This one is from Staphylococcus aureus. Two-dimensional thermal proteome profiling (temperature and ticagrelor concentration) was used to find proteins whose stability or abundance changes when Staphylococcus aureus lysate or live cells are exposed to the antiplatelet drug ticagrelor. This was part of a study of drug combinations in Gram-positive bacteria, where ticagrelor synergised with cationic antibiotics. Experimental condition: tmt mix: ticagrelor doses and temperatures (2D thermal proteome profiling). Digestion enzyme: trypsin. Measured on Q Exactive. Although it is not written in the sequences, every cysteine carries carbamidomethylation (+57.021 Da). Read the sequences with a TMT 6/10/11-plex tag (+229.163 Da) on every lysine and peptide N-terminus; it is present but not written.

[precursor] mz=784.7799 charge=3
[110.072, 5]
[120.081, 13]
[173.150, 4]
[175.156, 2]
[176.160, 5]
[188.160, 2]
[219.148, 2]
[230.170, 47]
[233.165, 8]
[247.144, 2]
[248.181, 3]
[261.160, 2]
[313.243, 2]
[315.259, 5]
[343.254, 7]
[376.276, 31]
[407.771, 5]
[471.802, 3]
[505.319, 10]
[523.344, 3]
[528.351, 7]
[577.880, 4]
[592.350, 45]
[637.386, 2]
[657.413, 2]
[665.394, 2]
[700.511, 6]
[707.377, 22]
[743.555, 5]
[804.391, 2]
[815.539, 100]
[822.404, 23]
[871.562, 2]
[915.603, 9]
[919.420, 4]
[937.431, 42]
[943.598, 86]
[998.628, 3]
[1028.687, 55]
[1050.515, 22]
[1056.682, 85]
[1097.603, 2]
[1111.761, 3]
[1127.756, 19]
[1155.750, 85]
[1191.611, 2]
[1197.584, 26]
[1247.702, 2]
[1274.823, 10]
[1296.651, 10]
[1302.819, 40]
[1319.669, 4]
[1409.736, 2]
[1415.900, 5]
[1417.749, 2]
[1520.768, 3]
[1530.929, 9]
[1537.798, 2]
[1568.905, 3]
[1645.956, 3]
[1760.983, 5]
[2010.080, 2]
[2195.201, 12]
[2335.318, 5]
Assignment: IKDQIVFIDDDSEK (confident)
PTMs: only the fixed ones
Molecular formula: C97[13C]12H177N20[15N]3O33
Precursor mass error: -0.6 ppm
Intensity explained: 90%
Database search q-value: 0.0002
Source protein: tRNA pseudouridine synthase B (truB, P65854)
Residues: 270-283
Taxon: Staphylococcus aureus
Fragment matches: immonium F at 120.081, internal VF-CO at 219.148, whole tag at 230.170, internal FI-CO at 233.165, internal VF at 247.144, internal FI at 261.160, a1 at 315.259, b1 at 343.254, y1 at 376.276, y2 at 505.319, y3 at 592.350, b2 at 700.511, y4 at 707.377, y5-H2O at 804.391, b3 at 815.539, y5 at 822.404, a4 at 915.603, y6-H2O at 919.420, y6 at 937.431, b4 at 943.598, a5 at 1028.687, y7 at 1050.515, b5 at 1056.682, a6 at 1127.756, b6 at 1155.750, y8 at 1197.584, a7 at 1274.823, y9 at 1296.651, b7 at 1302.819, y10 at 1409.736, b8 at 1415.900, y11-NH3 at 1520.768, b9 at 1530.929, y11 at 1537.798, b10 at 1645.956, b11 at 1760.983, y13 at 2010.080